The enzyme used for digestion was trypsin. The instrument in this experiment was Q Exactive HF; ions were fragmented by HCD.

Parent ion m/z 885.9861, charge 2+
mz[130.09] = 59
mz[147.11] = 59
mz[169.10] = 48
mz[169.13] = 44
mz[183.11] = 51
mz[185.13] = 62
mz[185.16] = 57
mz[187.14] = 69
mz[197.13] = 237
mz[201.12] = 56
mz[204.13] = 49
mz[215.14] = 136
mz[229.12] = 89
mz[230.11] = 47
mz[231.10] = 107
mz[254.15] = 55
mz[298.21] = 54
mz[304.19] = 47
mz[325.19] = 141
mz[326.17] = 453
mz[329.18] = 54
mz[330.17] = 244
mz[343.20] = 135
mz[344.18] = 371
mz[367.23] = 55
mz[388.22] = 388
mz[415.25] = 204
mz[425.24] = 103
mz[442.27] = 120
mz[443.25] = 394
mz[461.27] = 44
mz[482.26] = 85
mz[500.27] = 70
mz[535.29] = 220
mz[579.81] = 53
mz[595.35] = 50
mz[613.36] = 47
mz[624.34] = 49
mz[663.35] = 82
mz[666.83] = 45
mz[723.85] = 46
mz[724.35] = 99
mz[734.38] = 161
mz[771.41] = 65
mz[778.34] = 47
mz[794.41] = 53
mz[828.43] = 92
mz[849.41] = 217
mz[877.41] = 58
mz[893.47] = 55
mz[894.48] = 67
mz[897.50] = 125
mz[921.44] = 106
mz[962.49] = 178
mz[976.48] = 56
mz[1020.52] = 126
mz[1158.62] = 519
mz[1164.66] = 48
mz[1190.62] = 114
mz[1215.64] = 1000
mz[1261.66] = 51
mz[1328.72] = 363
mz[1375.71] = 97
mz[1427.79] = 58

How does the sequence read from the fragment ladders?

The precursor at m/z 885.9861 with charge 2+ has a neutral mass of 1769.958 Da.

y series, read from the C-terminus, starting from water plus a proton (19.018):
y1 147.11: +128.09 = K
y2 204.13: +57.02 = G
y4 388.22: +184.09 = a gap that fits P + S (order open)
y5 535.29: +147.07 = F
y6 663.35: +128.06 = Q
y7 734.38: +71.03 = A
y8 849.41: +115.03 = D
y9 962.49: +113.08 = L/I
y11 1158.62: +196.13 = a gap that fits P + V (order open)
y12 1215.64: +57.02 = G
y13 1328.72: +113.08 = L/I
y14 1427.79: +99.07 = V
Remaining mass between the last y ion and MH+: 343.17 = a gap that this step does not resolve

Series: b; read from: N-terminus; start: a proton (1.007):
b2 215.14: +214.13 = a gap that fits L/I + T (order open)
b3 344.18: +129.04 = a gap consistent with E
b4 443.25: +99.07 = V
b6 613.36: +170.11 = a gap that fits A + V, or G + L/I (order open)

Combined: [214.13 Da][129.04 Da]VLG[196.13 Da]LDAQF[184.09 Da]GK. These steps give only the mass of each gap. I and L are not distinguished.

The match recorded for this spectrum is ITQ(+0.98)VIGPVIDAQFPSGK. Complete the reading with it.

- IT: calculated 214.132, observed 214.13
- Q(+0.98): calculated 129.043, observed 129.04
- PV: calculated 196.121, observed 196.13
- PS: calculated 184.085, observed 184.09
Calculated mass 1769.956 Da; observed 1769.958 Da.

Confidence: 98%
Annotated peaks: 1215.64 y12 | 1158.62 y11 | 326.17 b3-H2O | 443.25 b4 | 388.22 y4 | 344.18 b3 | 1328.72 y13 | 330.17 int. TQ(+0.98)V | 197.13 b2-H2O | 535.29 y5 | 849.41 y8 | 415.25 a4 | 962.49 y9 | 734.38 y7 | 215.14 b2 | 231.10 int. TQ(+0.98) | 425.24 b4-H2O | 229.12 int. Q(+0.98)V | 663.35 y6 | 187.14 a2 | 147.11 y1 | 130.09 y1-NH3 | 1427.79 y14 | 201.12 int. Q(+0.98)V-CO | 254.15 int. GPV | 367.23 int. VIGP | 579.81 y11++ | 595.35 b6-H2O | 624.34 int. PVIDAQ | 204.13 y2 | 613.36 b6